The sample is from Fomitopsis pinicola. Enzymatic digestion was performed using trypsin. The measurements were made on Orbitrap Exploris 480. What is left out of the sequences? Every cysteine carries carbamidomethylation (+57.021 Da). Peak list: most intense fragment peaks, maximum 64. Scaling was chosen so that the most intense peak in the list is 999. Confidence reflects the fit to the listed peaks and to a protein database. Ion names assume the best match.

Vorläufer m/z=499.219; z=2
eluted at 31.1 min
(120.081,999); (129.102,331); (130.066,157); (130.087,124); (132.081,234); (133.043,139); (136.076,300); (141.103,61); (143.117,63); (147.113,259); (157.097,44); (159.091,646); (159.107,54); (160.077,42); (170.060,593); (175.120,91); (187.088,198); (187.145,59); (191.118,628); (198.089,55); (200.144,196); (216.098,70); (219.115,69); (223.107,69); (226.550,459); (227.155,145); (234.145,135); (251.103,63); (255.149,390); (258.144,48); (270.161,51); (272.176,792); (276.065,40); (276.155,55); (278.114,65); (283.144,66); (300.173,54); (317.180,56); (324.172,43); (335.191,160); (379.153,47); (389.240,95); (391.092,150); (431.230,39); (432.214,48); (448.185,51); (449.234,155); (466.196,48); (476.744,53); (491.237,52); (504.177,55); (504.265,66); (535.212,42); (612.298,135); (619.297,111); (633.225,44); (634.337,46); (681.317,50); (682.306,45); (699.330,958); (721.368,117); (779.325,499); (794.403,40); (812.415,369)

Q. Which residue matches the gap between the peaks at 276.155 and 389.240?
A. Measured gap 113.085 versus residue mass 113.084: a match to leucine or isoleucine (L/I).

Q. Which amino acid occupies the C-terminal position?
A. K, lysine.

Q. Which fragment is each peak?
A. 147.113 (y(1) +K), 276.155 (y(2) +E), 389.240 (y(3) +L), 504.265 (y(4) +D), 619.297 (y(5) +D), 779.325 (y(6) +C), 219.115 (b(2) +AF), 129.102 (y(1)-H2O), 130.087 (y(1)-NH3), 258.144 (y(2)-H2O), 191.118 (a(2)), 391.092 (CDD internal), 504.177 (CDDL internal), 120.081 (F immonium), 133.043 (C(cam) immonium)

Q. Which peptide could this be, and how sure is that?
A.
1. AFCDDLEK - firm, 99%
Likely also present: WISYNTSK, charge 2, m/z 499.75; its peaks: 234.145 (y(2)), 300.173 (b(2)), 335.191 (y(3)), 449.234 (y(4)), 612.298 (y(5)), 699.330 (y(6)), 812.415 (y(7))